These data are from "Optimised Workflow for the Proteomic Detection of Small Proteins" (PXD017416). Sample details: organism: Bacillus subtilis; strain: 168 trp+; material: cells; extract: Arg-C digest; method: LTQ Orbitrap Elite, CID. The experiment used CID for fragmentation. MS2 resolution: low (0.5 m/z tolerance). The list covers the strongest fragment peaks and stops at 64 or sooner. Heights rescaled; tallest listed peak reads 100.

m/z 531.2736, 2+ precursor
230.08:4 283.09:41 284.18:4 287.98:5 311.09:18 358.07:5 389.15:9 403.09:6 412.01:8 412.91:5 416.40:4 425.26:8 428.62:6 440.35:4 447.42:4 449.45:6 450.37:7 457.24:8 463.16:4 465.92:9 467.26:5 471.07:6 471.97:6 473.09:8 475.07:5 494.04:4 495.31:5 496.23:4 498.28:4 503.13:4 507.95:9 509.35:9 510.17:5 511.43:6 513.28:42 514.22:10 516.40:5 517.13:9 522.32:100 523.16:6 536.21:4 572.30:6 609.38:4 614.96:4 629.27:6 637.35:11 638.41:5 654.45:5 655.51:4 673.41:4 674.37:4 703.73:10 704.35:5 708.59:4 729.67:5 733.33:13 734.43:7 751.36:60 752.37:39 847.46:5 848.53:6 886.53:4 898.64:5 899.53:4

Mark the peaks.
522.32 p-H2O^2 | 751.36 y6 | 283.09 a2 | 311.09 b2 | 733.33 y6-H2O | 637.35 y5 | 389.15 y3 | 425.26 b3 | 638.41 y5+i | 536.21 y4

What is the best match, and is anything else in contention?
YFNTFTLR (0.99)

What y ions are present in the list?
y3, y4, y5 and y6.